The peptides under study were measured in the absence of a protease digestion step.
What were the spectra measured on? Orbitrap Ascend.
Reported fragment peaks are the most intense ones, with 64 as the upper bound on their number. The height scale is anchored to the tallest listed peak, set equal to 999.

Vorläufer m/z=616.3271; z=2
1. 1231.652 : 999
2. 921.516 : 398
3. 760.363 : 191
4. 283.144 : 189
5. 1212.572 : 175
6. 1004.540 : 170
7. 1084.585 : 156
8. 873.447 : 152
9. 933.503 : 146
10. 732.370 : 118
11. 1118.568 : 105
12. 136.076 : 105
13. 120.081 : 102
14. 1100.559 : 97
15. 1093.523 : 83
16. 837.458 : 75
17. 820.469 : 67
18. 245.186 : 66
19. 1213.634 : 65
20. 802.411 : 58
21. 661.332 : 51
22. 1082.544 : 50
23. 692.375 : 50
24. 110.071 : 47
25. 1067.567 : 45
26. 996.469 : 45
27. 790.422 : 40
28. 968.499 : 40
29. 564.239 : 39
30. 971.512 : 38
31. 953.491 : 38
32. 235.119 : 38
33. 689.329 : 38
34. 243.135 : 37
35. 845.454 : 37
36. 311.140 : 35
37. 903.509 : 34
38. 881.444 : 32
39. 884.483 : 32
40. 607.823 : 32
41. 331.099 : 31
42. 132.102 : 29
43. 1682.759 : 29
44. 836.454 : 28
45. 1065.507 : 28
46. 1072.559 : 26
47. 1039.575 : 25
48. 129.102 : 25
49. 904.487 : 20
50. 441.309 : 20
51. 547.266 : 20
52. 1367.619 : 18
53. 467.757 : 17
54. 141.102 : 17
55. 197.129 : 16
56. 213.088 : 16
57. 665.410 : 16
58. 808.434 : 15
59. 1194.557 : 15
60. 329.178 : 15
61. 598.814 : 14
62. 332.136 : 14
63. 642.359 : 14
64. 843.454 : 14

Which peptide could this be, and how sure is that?
FYTKRFQEL [confident]

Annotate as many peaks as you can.
120.081 [Imm-F], 132.102 [y1], 136.076 [Imm-Y], 243.135 [y2-H2O], 283.144 [a2], 311.140 [b2], 692.375 [y5], 820.469 [y6], 843.454 [b6], 903.509 [y7-H2O], 904.487 [y7-NH3], 921.516 [y7], 971.512 [b7], 1072.559 [a8], 1082.544 [b8-H2O], 1084.585 [y8], 1100.559 [b8], 1231.652 [prec]

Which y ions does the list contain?
y1, y5, y6, y7 and y8.

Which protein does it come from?
Phosphoribosylformylglycinamidine synthase (PFAS, O15067), residues 202 to 210.